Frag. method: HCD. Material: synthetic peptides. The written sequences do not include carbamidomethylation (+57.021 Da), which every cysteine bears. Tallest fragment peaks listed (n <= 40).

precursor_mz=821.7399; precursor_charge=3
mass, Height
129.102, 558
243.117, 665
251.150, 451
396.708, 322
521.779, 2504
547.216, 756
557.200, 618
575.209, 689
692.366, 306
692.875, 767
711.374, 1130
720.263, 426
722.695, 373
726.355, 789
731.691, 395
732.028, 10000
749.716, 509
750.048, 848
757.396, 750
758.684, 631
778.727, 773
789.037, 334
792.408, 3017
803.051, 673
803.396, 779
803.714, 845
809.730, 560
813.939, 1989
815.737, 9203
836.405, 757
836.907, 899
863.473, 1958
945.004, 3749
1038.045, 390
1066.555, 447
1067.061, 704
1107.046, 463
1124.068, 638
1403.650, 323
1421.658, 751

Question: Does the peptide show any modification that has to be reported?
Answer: Nope.

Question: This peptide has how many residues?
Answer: A total of 20 residues.

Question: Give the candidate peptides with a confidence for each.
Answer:
1. ESDGWYVLEKVDLHPQLCFK, 99%

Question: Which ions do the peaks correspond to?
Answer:
129.102  y1-H2O
251.150  internal-LH
396.708  y6++
521.779  y8++
547.216  a5
557.200  b5-H2O
575.209  b5
692.875  y11++
711.374  y17+++
720.263  b6-H2O
749.716  y18+++
750.048  y18+++ M+1
757.396  y12++
778.727  y19+++
792.408  y6
813.939  y13++
815.737  precursor-H2O+++
836.405  b14++
836.907  b14++ M+1
863.473  y14++
945.004  y15++
1038.045  y16++
1066.555  y17++
1067.061  y17++ M+1
1124.068  y18++
1403.650  b12-H2O
1421.658  b12